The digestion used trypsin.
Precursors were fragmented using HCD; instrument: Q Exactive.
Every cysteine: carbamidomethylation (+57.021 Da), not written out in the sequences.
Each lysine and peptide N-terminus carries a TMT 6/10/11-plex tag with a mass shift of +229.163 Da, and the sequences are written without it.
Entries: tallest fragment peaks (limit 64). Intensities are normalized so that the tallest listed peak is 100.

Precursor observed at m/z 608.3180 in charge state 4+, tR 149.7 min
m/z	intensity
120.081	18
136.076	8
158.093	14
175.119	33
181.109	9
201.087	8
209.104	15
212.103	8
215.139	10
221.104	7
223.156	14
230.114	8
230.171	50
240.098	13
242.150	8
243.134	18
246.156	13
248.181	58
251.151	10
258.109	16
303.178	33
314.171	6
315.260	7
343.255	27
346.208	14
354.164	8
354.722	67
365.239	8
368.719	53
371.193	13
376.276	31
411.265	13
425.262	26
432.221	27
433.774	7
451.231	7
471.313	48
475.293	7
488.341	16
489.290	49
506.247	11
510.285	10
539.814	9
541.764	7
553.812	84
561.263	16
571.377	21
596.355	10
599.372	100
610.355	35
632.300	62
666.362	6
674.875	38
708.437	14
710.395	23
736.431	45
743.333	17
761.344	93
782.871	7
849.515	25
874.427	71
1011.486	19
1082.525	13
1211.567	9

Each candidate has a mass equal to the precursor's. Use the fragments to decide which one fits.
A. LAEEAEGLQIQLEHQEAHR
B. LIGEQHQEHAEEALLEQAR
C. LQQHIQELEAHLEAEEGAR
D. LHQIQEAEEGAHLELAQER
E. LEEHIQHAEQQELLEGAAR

C, peptide LQQHIQELEAHLEAEEGAR.

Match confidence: secure
Identified fragments: 158.093: y1-NH3; 175.119: y1; 181.109: internal AH-CO; 201.087: internal EA; 209.104: internal AH; 215.139: internal EL-CO; 223.156: internal HI-CO; 230.114: internal QE-CO; 230.171: intact tag; 240.098: internal QE-H2O; 242.150: internal IQ; 243.134: internal EL; 246.156: y2; 251.151: internal HI; 258.109: internal QE; 303.178: y3; 314.171: internal LEA; 315.260: a1; 343.255: b1; 368.719: b4++; 371.193: internal IQE; 425.262: b5++; 432.221: y4; 451.231: internal LEAH; 471.313: b2; 489.290: b6++; 506.247: y9++; 541.764: y10++; 553.812: b7++; 561.263: y5; 571.377: a3; 599.372: b3; 610.355: b8++; 632.300: y6; 666.362: b9-NH3++; 674.875: b9++; 708.437: a4; 710.395: b10++; 736.431: b4; 743.333: y7-H2O; 761.344: y7; 782.871: y14-NH3++; 849.515: b5; 874.427: y8; 1011.486: y9; 1082.525: y10; 1211.567: y11